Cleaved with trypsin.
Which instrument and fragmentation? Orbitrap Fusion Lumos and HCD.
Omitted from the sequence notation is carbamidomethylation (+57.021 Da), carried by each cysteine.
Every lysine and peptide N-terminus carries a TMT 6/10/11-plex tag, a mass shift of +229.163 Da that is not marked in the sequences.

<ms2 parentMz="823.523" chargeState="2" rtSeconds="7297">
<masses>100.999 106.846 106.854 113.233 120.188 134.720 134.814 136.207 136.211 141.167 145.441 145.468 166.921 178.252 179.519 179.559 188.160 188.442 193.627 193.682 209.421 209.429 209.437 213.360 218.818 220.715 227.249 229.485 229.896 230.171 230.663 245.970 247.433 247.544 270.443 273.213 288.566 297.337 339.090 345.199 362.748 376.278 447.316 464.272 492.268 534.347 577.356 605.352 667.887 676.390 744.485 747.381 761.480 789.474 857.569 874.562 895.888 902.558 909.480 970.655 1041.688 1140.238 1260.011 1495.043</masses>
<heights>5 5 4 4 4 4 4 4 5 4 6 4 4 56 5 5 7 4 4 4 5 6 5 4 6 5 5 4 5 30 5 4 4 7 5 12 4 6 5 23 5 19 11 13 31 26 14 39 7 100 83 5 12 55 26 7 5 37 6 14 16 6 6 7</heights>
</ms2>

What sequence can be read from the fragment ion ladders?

The precursor appears at m/z 823.523 with charge 2+; its neutral mass is 1645.031 Da.

y series, C-terminal residue first, counted from water plus a proton (19.018):
y1 376.278: +357.260 = K(+229.16)
y2 447.316: +71.038 = A
y3 534.347: +87.031 = S
y5 744.485: +210.138 = tentatively L/I + P, order unknown
y6 857.569: +113.084 = L/I
y7 970.655: +113.086 = L/I
y8 1041.688: +71.033 = A
Final y -> MH+: 604.35 = an open gap

b series (read from the N-terminus; start 1.007, a proton):
b1 345.199: +344.192 = D with the terminal +229.16
b2 492.268: +147.069 = F
b3 605.352: +113.084 = L/I
b4 676.390: +71.038 = A
b5 789.474: +113.084 = L/I
b6 902.558: +113.084 = L/I

Reading, N- to C-terminus: DFLALL[210.138 Da]SAK (unresolved stretches are given as masses). Any L could be I.

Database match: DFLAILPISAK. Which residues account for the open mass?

Gap 210.138 -> PI (210.137)
Whole peptide: calculated 1645.022 Da, measured 1645.031.

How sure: secure
Interpreted peaks: y1 376.278, y2 447.316, y3 534.347, y5 744.485, y6 857.569, y7 970.655, y8 1041.688, b1 345.199, b2 492.268, b3 605.352, b4 676.390, b5 789.474, b6 902.558, a2 464.272, a3 577.356, a5 761.480, a6 874.562, whole tag 230.171